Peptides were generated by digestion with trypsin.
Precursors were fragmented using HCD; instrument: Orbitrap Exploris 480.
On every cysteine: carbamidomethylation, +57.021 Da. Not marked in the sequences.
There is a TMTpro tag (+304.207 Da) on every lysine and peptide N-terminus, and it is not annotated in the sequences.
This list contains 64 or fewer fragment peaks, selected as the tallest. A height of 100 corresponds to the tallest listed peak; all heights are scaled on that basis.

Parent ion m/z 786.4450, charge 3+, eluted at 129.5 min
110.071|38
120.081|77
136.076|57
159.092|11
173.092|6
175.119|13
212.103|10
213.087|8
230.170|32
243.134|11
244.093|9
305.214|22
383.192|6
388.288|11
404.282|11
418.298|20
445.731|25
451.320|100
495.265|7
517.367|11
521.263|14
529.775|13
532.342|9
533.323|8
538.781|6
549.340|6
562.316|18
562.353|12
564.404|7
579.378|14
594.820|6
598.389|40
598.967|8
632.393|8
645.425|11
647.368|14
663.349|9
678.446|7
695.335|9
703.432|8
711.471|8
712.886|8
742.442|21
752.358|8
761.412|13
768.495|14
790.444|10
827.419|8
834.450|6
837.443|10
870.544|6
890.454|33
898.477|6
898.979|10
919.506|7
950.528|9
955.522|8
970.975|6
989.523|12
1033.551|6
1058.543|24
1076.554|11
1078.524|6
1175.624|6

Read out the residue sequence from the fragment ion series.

Precursor (3+) at m/z 786.4450: neutral mass 2356.313 Da.

y ladder, read from the C-terminal end, beginning with water plus a proton (19.018):
y1 451.320: +432.302 = K(+304.21)
y2 598.389: +147.069 = F
y3 711.471: +113.082 = L/I
y4 768.495: +57.024 = G
MH+ exceeds the last y ion by 1588.83, corresponding to an unassigned stretch

Here is the b series, read from the N-terminus and starting from a proton (1.007):
b1 418.298: +417.291 = L/I with the terminal +304.21
b2 532.342: +114.044 = N
b3 647.368: +115.026 = D
b4 761.412: +114.044 = N
b5 890.454: +129.042 = E
b6 989.523: +99.069 = V
b7 1076.554: +87.031 = S
b8 1175.624: +99.070 = V

From b 1175.624, y 768.495 and the neutral mass: 414.21 = an unassigned stretch

Putting the steps together: LNDNEVSV(414.21 Da)GLFK. This is not a full sequence. L is written for L/I.

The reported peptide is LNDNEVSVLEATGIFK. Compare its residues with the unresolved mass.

LEAT accounts for the 414.21 gap (calc. 414.211).
Total: 2356.314 Da calculated, 2356.313 Da from the precursor.

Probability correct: 99%
Identified fragments: Imm-F (120.081), int AT (173.092), int LE (243.134), int NE (244.093), tag ion (305.214), b1 (418.298), y1 (451.320), b2 (532.342), y2 (598.389), b3 (647.368), y3 (711.471), b4 (761.412), y4 (768.495), y12-NH3++ (790.444), b5 (890.454), b6 (989.523), b7-H2O (1058.543), b7 (1076.554), b8 (1175.624)
Another precursor seems to contribute: LDVATDNFFQNPELYIR, 3+, precursor 787.08. Ions: y1 (175.119), b2 (533.323), b3 (632.393), b4 (703.432), b6 (919.506), b7 (1033.551)